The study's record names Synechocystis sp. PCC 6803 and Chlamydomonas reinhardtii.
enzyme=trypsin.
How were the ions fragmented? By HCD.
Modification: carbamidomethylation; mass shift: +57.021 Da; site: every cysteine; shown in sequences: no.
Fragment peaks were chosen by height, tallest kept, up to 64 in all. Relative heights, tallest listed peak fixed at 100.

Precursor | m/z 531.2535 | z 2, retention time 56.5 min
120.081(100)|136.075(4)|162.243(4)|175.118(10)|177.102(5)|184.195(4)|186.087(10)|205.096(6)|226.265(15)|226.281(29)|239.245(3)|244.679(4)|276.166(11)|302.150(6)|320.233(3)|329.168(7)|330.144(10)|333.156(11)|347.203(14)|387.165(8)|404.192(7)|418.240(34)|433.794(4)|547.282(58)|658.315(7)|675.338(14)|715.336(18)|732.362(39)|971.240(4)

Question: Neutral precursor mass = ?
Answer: Neutral mass: 1060.492 Da; formula: (m/z − 1.00728) × 2.

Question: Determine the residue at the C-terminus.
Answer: Arginine, i.e. R.

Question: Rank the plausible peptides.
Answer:
1) (pyro)-QAFGQEAATR [99%]

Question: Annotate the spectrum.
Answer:
- 120.08: Imm-F
- 175.12: y1+
- 177.10: int. FG-CO
- 186.09: int. GQ
- 205.10: int. FG
- 276.17: y2+
- 302.15: a3+
- 329.17: y6-H2O++
- 330.14: b3+
- 333.16: int. FGQ
- 347.20: y3+
- 387.17: b4+
- 404.19: int. AFGQ
- 418.24: y4+
- 547.28: y5+
- 658.32: y6-NH3+
- 675.34: y6+
- 715.34: y7-NH3+
- 732.36: y7+

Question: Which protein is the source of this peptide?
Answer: Rubisco LSMT substrate-binding domain-containing protein (CHLRE_09g388500v5, A0A2K3DDP1, Chlamydomonas reinhardtii), residues 516 to 525.